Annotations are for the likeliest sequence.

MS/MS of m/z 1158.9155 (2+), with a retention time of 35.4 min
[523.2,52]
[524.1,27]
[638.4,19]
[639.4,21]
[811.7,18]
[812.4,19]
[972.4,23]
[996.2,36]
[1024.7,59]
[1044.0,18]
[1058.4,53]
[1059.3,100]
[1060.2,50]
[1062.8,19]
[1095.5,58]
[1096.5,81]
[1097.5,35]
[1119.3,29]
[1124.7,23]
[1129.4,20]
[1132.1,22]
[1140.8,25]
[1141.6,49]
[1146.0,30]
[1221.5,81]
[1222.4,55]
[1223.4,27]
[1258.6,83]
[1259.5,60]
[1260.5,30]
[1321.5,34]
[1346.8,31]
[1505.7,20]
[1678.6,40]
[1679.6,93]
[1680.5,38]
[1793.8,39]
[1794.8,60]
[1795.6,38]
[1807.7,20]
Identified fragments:
523.2: y4
812.4: y6 +C(cam)Q(deam)
972.4: y7 +C(cam)
1059.3: y8 +S
1222.4: y9 +Y
1321.5: y10 +V
1679.6: y13 +PTC(cam)
1807.7: y14 +Q
638.4: b5
1095.5: b9
1258.6: b10 +Y
1505.7: b12 +SC(cam)
1794.8: b14 +C(cam)Q(deam)
1060.2: y8 13C
1223.4: y9 13C
1259.5: b10 13C
1680.5: y13 13C
1795.6: b14 13C
Rank 1: TTC(cam)FQPTC(cam)VYSC(cam)C(cam)Q(deam)PSC(cam)C(cam)
Probability: 85%
PTMs: carbamidomethylation on C3, carbamidomethylation on C8, carbamidomethylation on C12, carbamidomethylation on C13, deamidation on Q14, carbamidomethylation on C17 and carbamidomethylation on C18
Monoisotopic mass: 2315.8084 Da
Cleavages seen: 8 of 17
Protein: Keratin-associated protein 9-3 (KRTAP9-3, Q9BYQ3)
Neutral mass: 2315.816 Da

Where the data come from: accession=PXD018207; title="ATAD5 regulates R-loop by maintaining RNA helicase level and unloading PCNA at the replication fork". The specimen is from Homo sapiens. Sample details: strain: HEK293T; material: nuclear extract; extract: Strep-Tactin pull-down. The digestion used trypsin. Instrument used: Orbitrap Fusion Lumos. Fragmentation used: CID. Expect fragment mass errors of up to 0.5 m/z.